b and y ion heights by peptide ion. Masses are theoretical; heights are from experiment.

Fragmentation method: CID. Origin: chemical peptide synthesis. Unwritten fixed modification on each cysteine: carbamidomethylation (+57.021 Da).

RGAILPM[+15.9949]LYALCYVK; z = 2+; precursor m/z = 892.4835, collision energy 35
551.807 (100%) [b10++]
511.335 (83%) [b5]
1215.692 (75%) [b11]
1102.608 (71%) [b10]
569.275 (48%) [y4]
1031.571 (46%) [b9]
1375.723 (45%) [b12]
1538.786 (42%) [b13]
868.507 (40%) [b8]
1273.632 (40%) [y10]
1637.854 (36%) [b14]
753.396 (36%) [y6]
688.365 (34%) [b12++]
682.359 (33%) [y5]
608.350 (32%) [b11++]
608.388 (32%) [b6]
516.289 (31%) [b9++]
409.245 (31%) [y3]
769.897 (31%) [b13++]
755.423 (23%) [b7]
819.431 (19%) [b14++]
916.460 (17%) [y7]
398.251 (14%) [b4]
434.757 (12%) [b8++]
1029.544 (10%) [y8]
750.404 (6%) [y12++]
1627.859 (6%) [y14]
1386.716 (6%) [y11]
814.433 (6%) [y14++]
378.215 (5%) [b7++]
1176.579 (4%) [y9]
785.922 (3%) [y13++]
637.320 (2%) [y10++]
285.167 (2%) [b3]
515.276 (1%) [y8++]
1499.800 (1%) [y12]
458.733 (1%) [y7++]
1570.837 (1%) [y13]

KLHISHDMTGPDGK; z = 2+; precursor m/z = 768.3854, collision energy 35
647.796 (100%) [y12++]
1044.442 (81%) [y10]
704.338 (72%) [y13++]
705.324 (57%) [y7]
666.822 (47%) [b12++]
831.447 (37%) [b7]
1332.636 (31%) [b12]
1157.526 (31%) [y11]
957.409 (22%) [y9]
492.329 (22%) [b4]
695.333 (19%) [b13++]
473.235 (18%) [y5]
716.420 (17%) [b6]
820.351 (17%) [y8]
574.283 (16%) [y6]
1063.535 (15%) [b9]
962.488 (14%) [b8]
579.266 (13%) [y11++]
579.361 (13%) [b5]
1120.557 (10%) [b10]
379.245 (9%) [b3]
1294.584 (7%) [y12]
416.214 (7%) [y4]
416.227 (7%) [b7++]
1407.669 (3%) [y13]
242.186 (2%) [b2]
532.271 (2%) [b9++]
1389.658 (2%) [b13]
319.161 (2%) [y3]
560.782 (2%) [b10++]
1217.609 (1%) [b11]
353.165 (1%) [y7++]
479.208 (1%) [y9++]

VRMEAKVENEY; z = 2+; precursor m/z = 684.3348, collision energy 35
593.798 (100%) [b10++]
653.278 (38%) [y5]
715.392 (24%) [b6]
587.297 (17%) [b5]
814.460 (15%) [b7]
943.503 (15%) [b8]
516.260 (15%) [b4]
472.255 (9%) [b8++]
852.410 (9%) [y7]
554.209 (9%) [y4]
529.277 (7%) [b9++]
407.734 (6%) [b7++]
1057.546 (5%) [b9]
311.124 (4%) [y2]
387.217 (4%) [b3]
491.230 (4%) [y8++]
556.750 (4%) [y9++]
1186.589 (3%) [b10]
425.167 (3%) [y3]
391.190 (2%) [y6++]
294.152 (2%) [b5++]
981.452 (2%) [y8]
1112.493 (2%) [y9]
781.373 (2%) [y6]
358.200 (1%) [b6++]
256.177 (1%) [b2]

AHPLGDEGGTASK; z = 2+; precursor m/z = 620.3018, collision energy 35
1031.500 (100%) [y11]
209.103 (28%) [b2]
516.254 (13%) [y11++]
821.364 (7%) [y9]
584.783 (4%) [y12++]
649.315 (3%) [y7]
934.448 (3%) [y10]
419.240 (2%) [b4]
520.273 (2%) [y6]
591.289 (2%) [b6]
764.342 (1%) [y8]
720.331 (1%) [b7]
476.262 (1%) [b5]
1093.491 (1%) [b12]
1006.459 (1%) [b11]
547.249 (1%) [b12++]
306.156 (1%) [b3]
935.422 (1%) [b10]
411.185 (1%) [y9++]
463.251 (1%) [y5]
777.353 (1%) [b8]
834.374 (1%) [b9]
406.230 (1%) [y4]
234.145 (1%) [y2]
468.215 (1%) [b10++]
305.182 (1%) [y3]
389.180 (1%) [b8++]
325.161 (1%) [y7++]
417.691 (1%) [b9++]
296.148 (1%) [b6++]
1168.559 (1%) [y12]

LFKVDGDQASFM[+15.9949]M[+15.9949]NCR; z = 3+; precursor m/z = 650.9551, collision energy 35
596.228 (100%) [y4]
845.853 (59%) [y14++]
743.263 (58%) [y5]
372.135 (46%) [y5++]
489.186 (41%) [y7++]
890.332 (39%) [y6]
732.271 (38%) [y12++]
488.323 (37%) [b4]
261.160 (37%) [b2]
603.350 (35%) [b5]
977.364 (33%) [y7]
781.805 (33%) [y13++]
775.398 (33%) [b7]
604.801 (33%) [b11++]
903.457 (30%) [b8]
751.836 (29%) [b13++]
524.704 (26%) [y8++]
531.267 (25%) [b10++]
449.193 (25%) [y3]
974.494 (24%) [b9]
1061.526 (19%) [b10]
674.758 (19%) [y11++]
452.232 (19%) [b8++]
888.873 (19%) [b15++]
660.372 (18%) [b6]
389.255 (18%) [b3]
445.669 (18%) [y6++]
808.858 (17%) [b14++]
919.387 (17%) [y15++]
678.319 (15%) [b12++]
388.203 (12%) [b7++]
1048.401 (10%) [y8]
335.150 (7%) [y2]
302.179 (6%) [b5++]
225.100 (5%) [y3++]
1208.595 (4%) [b11]
1176.459 (3%) [y9]
195.131 (2%) [b3++]
1291.486 (1%) [y10]

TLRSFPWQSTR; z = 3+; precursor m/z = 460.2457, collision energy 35
491.257 (100%) [y4]
444.740 (92%) [b7++]
363.199 (79%) [y3]
508.769 (54%) [b8++]
387.698 (53%) [y6++]
605.341 (46%) [b5]
351.700 (29%) [b6++]
582.799 (20%) [y9++]
677.337 (15%) [y5]
888.473 (9%) [b7]
246.132 (7%) [y4++]
774.389 (5%) [y6]
552.285 (5%) [b9++]
276.167 (5%) [y2]
303.174 (5%) [b5++]
371.240 (3%) [b3]
215.139 (3%) [b2]
175.119 (2%) [y1]
702.393 (2%) [b6]
639.341 (1%) [y10++]
504.749 (1%) [y8++]
602.809 (1%) [b10++]
339.172 (1%) [y5++]
1016.531 (1%) [b8]
921.458 (1%) [y7]
458.272 (1%) [b4]
1008.490 (1%) [y8]
138.587 (1%) [y2++]

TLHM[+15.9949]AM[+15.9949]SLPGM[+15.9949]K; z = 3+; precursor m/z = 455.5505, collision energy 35
448.222 (100%) [y4]
575.756 (12%) [y10++]
402.673 (9%) [b7++]
648.339 (9%) [y6]
804.338 (8%) [b7]
224.615 (6%) [y4++]
359.157 (5%) [b6++]
433.709 (4%) [y8++]
570.270 (4%) [b5]
917.422 (3%) [b8]
561.307 (3%) [y5]
398.191 (3%) [y7++]
351.170 (2%) [y3]
717.306 (2%) [b6]
632.298 (2%) [y11++]
215.139 (2%) [b2]
352.198 (2%) [b3]
281.157 (1%) [y5++]
536.252 (1%) [b10++]
609.769 (1%) [b11++]
507.227 (1%) [y9++]
507.741 (1%) [b9++]
499.233 (1%) [b4]
324.673 (1%) [y6++]
147.113 (1%) [y1]
285.639 (1%) [b5++]
294.148 (1%) [y2]
795.374 (1%) [y7]
176.088 (1%) [y3++]
459.215 (1%) [b8++]

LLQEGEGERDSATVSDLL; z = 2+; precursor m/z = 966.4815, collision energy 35
844.392 (100%) [b16++]
900.934 (83%) [b17++]
1485.718 (57%) [b14]
1285.602 (35%) [b12]
853.397 (16%) [y16++]
1386.650 (16%) [b13]
447.245 (15%) [y4]
743.363 (13%) [b14++]
647.361 (11%) [y6]
1262.622 (10%) [y12]
1127.533 (9%) [b10]
856.405 (9%) [b8]
786.879 (8%) [b15++]
1214.565 (8%) [b11]
1448.686 (8%) [y14]
1012.506 (7%) [b9]
1076.558 (7%) [y10]
670.341 (5%) [b6]
546.313 (5%) [y5]
1577.729 (4%) [y15]
484.277 (4%) [b4]
718.398 (4%) [y7]
1572.750 (4%) [b15]
920.457 (4%) [y9]
805.430 (3%) [y8]
1205.601 (3%) [y11]
1391.665 (3%) [y13]
789.368 (2%) [y15++]
355.234 (2%) [b3]
727.362 (2%) [b7]
541.298 (1%) [b5]
1687.777 (1%) [b16]
909.939 (1%) [y17++]
643.305 (1%) [b12++]
564.270 (1%) [b10++]
696.336 (1%) [y13++]
360.213 (1%) [y3]
506.757 (1%) [b9++]
1705.787 (1%) [y16]

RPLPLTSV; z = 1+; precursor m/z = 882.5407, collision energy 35
765.462 (100%) [b7]
516.303 (85%) [y5]
726.440 (30%) [y7]
678.430 (20%) [b6]
577.382 (12%) [b5]
367.245 (11%) [b3]
254.161 (10%) [b2]
629.387 (10%) [y6]
306.166 (8%) [y3]
419.250 (2%) [y4]
464.298 (1%) [b4]